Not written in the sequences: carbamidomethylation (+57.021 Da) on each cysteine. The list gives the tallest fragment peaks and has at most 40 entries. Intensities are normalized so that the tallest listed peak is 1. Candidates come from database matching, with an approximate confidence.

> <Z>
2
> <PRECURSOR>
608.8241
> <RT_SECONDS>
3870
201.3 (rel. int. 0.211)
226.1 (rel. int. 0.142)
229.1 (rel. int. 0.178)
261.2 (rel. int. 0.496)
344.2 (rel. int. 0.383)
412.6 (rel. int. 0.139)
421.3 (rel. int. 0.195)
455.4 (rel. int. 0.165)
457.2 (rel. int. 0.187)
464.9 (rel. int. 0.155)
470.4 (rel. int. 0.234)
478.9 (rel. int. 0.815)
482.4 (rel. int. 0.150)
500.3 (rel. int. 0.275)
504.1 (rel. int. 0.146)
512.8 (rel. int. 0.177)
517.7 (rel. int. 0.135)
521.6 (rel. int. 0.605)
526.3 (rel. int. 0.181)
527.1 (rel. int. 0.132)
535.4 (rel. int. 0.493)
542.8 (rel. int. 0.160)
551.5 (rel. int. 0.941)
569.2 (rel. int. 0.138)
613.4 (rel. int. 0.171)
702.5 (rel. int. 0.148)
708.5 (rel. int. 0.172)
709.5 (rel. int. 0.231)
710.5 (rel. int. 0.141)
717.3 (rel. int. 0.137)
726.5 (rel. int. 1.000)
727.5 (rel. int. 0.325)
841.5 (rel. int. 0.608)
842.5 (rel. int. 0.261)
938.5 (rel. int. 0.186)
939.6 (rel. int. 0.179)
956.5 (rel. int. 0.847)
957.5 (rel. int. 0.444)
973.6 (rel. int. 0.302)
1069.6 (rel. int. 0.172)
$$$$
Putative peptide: DKKQLIDDLE, probability 0.99
Formula: C52H89N13O20
Calculated mass: 1215.6347 Da
Precursor mass error: -0.9 ppm
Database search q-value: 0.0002
From protein: 6-phosphogluconate dehydrogenase, decarboxylating (SPBC660.16, P78812)
Position in protein: 317-326
Order not fixed by the main ion series: K3-Q4
Peak identities: 226.1 b2-H2O+, 261.2 y2+, 344.2 a3+, 421.3 b7++, 478.9 b8++, 482.4 b4-H2O+, 500.3 b4+, 535.4 b9++, 551.5 y9++, 613.4 b5+, 708.5 b6-H2O+, 709.5 b6-NH3+, 717.3 y6+, 726.5 b6+, 727.5 b6+ 13C, 841.5 b7+, 842.5 b7+ 13C, 938.5 b8-H2O+, 956.5 b8+, 957.5 b8+ 13C, 973.6 y8+, 1069.6 b9+

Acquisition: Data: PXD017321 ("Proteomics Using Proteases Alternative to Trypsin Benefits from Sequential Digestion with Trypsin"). Biological source: Schizosaccharomyces pombe OY26. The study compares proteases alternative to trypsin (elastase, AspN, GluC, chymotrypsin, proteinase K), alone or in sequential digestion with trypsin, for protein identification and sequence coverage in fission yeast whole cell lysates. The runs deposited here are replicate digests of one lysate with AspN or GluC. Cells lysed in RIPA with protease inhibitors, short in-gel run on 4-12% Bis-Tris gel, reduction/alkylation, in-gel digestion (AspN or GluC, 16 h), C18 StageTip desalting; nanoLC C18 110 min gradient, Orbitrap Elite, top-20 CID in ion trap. enzyme=Asp-N. Instrument: LTQ Orbitrap Elite; fragmentation: CID. Fragment m/z values are accurate only to about 0.5.